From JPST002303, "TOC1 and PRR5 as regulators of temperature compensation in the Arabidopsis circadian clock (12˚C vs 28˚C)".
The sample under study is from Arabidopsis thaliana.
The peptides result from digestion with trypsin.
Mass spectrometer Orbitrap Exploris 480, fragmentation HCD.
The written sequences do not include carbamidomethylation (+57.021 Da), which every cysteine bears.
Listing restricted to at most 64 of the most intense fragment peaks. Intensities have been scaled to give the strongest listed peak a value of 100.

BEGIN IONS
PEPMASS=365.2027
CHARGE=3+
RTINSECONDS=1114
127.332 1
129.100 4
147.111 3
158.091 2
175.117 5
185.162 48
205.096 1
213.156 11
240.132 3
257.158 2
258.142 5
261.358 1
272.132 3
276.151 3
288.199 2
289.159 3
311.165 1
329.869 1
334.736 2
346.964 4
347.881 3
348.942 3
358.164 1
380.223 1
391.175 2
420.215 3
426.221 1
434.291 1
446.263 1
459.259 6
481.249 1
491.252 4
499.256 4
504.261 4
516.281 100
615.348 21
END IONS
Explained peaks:
ion	m/z
y1-H2O+	129.100
y1+	147.111
b2-NH3+	240.132
b2+	257.158
y2-H2O+	258.142
y2+	276.151
y3+	391.175
b3+	420.215
b4+	491.252
y4+	504.261
Candidate: KQYAVLDEK (fairly confident)
Modifications: none
Formula: C49H80N12O16
Error: +4.3 ppm
Matched intensity: 12%
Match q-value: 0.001
Observed mass: 1092.586 Da